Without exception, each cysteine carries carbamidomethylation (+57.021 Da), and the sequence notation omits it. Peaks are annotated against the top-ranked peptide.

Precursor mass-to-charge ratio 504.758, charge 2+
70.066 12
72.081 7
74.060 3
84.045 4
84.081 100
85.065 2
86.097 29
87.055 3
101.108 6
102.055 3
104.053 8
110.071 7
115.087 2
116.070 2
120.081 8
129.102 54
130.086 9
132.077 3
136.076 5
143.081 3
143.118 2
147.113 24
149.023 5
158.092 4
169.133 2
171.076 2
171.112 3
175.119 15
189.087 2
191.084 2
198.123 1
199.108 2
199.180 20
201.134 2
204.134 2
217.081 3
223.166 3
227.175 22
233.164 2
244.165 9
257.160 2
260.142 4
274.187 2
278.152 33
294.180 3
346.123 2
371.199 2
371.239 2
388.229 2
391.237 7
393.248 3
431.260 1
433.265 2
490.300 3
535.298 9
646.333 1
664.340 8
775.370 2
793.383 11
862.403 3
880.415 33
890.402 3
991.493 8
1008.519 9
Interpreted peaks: V immonium 72.081 | E-H2O immonium 84.045 | K-NH3 immonium 84.081 | N immonium 87.055 | a1 101.108 | E immonium 102.055 | F immonium 120.081 | y1-NH3 158.092 | y1 175.119 | b2-H2O 198.123 | b2-NH3 199.108 | y2-NH3 257.160 | y2 274.187 | internal SEE 346.123 | y3-NH3 371.199 | y3 388.229 | y4 535.298 | y5-H2O 646.333 | y5 664.340 | y6-H2O 775.370 | y6 793.383 | y7-H2O 862.403 | y7 880.415
Assignment: KSEEFNVR, 99%
Formula: C43H69N13O15; Calculated monoisotopic mass: 1007.5036 Da; Backbone bonds with an ion: 7 of 7; Source protein: Choline transporter-like protein (A0A5K4F551); Order not fixed by the main ion series: none

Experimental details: The biological material was derived from Schistosoma mansoni. Experimental condition: material: male head; time: adult, 45 days after mouse infection; sex: male. The peptides come from proteins digested with trypsin.